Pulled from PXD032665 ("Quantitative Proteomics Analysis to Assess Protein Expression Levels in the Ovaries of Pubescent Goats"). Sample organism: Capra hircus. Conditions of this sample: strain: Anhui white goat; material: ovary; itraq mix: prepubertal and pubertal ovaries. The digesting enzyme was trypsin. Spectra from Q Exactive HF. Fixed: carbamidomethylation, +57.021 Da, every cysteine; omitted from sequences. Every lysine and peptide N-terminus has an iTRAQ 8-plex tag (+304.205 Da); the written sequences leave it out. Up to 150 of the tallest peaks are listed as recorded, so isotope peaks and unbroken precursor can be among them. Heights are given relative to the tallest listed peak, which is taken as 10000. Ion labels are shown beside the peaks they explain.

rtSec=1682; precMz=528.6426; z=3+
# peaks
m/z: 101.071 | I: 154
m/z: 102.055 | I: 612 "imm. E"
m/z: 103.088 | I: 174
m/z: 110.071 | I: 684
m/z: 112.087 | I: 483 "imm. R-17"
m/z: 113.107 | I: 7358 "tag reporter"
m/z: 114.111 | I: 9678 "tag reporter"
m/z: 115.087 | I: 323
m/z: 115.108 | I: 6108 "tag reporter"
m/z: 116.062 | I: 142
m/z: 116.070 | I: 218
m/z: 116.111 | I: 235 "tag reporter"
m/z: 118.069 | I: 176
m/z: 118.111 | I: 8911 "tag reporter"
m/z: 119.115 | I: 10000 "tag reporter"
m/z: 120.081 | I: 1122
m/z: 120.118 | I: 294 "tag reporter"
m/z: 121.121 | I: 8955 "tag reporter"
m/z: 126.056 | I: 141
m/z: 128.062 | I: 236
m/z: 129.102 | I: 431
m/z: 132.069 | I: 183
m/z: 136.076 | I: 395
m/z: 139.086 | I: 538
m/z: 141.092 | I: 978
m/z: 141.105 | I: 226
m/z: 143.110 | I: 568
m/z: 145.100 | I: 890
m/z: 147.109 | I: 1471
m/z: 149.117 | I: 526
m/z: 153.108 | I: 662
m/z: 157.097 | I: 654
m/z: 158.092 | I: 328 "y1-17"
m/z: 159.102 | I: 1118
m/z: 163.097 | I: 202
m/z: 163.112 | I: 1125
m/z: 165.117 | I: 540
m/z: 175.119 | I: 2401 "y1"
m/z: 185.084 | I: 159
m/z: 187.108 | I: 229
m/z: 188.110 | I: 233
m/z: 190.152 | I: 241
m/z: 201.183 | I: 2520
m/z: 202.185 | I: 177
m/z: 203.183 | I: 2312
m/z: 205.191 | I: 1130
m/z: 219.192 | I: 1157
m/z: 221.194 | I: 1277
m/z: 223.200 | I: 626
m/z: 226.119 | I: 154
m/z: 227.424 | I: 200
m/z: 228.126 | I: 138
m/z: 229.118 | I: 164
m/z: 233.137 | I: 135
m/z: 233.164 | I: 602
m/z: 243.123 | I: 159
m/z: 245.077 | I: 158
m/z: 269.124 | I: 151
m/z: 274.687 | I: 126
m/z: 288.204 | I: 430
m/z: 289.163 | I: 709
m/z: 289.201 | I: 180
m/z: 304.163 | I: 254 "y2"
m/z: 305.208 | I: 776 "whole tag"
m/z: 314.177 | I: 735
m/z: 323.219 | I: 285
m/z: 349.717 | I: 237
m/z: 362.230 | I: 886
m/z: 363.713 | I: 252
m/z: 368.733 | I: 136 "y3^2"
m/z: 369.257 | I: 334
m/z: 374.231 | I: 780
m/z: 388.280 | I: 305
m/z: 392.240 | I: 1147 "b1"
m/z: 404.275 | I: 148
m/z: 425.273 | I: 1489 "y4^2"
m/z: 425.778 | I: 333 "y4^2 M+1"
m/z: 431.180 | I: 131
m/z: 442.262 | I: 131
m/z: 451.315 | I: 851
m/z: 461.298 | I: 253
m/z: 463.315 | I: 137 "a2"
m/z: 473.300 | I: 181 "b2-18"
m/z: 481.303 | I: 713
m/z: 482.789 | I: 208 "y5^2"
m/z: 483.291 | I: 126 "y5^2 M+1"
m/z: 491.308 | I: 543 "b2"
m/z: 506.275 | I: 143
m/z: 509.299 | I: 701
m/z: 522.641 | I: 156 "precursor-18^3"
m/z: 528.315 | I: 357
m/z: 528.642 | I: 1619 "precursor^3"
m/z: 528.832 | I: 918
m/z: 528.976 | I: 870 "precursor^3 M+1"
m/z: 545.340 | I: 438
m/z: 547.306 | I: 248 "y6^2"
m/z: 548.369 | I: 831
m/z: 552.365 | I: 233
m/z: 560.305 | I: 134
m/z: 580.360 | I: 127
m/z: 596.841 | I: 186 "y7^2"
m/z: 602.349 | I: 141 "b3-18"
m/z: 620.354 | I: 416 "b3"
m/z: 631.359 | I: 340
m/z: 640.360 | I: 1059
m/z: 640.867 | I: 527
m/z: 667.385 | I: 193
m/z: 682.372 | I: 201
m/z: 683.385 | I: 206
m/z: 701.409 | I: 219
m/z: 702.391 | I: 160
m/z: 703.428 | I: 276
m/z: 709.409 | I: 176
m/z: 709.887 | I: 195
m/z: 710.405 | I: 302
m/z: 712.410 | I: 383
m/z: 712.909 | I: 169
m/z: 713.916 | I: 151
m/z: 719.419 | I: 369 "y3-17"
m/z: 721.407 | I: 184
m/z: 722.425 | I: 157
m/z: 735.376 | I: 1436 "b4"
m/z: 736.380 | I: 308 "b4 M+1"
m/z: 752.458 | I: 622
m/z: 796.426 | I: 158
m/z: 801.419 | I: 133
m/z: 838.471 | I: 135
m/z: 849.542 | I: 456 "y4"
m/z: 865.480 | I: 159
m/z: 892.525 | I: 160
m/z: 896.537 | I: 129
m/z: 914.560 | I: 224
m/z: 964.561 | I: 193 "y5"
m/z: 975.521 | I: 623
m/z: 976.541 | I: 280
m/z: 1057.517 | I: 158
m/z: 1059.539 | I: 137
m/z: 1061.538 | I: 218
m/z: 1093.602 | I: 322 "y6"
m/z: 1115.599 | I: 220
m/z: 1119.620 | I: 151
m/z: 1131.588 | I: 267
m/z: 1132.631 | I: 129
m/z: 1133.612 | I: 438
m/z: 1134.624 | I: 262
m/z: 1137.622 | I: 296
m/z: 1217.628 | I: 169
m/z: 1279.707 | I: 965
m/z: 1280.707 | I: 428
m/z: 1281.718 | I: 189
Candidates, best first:
1) SVEDLKER (0.99)
Modifications: only the fixed ones | Formula: C54[13C]14H118N18[15N]2O22 | Monoisotopic mass: 1582.9140 Da | Error: -5.1 ppm | Explained intensity: 58% | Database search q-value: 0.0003 | Residues whose order the peaks leave open: none